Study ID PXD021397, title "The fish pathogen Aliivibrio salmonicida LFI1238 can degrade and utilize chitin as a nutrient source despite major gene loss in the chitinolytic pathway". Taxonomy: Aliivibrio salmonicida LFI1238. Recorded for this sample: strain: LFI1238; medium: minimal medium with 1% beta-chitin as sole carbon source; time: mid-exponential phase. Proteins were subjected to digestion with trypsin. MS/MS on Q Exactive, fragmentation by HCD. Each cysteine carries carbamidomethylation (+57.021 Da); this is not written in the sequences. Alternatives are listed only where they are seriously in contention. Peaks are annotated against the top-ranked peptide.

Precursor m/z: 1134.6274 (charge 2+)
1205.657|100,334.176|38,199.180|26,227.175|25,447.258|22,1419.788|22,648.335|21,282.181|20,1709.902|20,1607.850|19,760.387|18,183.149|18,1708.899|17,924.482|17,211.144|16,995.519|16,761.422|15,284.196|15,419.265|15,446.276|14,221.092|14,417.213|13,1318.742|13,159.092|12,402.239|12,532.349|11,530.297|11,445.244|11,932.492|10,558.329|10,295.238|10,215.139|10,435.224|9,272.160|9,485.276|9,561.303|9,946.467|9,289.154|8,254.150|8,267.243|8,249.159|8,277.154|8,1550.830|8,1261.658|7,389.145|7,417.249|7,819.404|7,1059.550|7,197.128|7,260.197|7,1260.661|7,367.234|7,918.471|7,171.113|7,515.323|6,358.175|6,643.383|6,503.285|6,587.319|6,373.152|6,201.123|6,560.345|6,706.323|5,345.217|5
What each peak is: 159.092: imm(W), 171.113: int GL, 183.149: int IP-CO, 197.128: int LT-H2O, 199.180: a2, 201.123: int LS, 211.144: int IP, 215.139: int LT, 221.092: int YG, 227.175: b2, 249.159: int LY-CO, 254.150: int GLT-H2O, 260.197: y2, 272.160: int GLT, 277.154: int LY, 282.181: int PIA, 334.176: int LYG, 389.145: int SDW, 419.265: a4, 435.224: int YGLT, 445.244: int PIAY, 446.276: y3, 447.258: b4, 532.349: a5, 558.329: int PIAYL, 560.345: b5, 561.303: y4, 643.383: b6-H2O, 648.335: y5, 761.422: y6, 924.482: y7, 932.492: b9-H2O, 995.519: y8, 1205.657: y10, 1318.742: y11, 1419.788: y12, 1550.830: y13, 1607.850: y14, 1708.899: y15, 1709.902: y15 M+1
Assignment: LLYGLTGMTIPIAYLSDWLK
P(correct): 99%
Modifications: none
Formula: C109H170N22O28S
Monoisotopic mass: 2267.2276 Da
Precursor error: +5.6 ppm
Matched intensity: 76%
Order not shown by the fragments: Y3-G4, P11-I12, L19-K20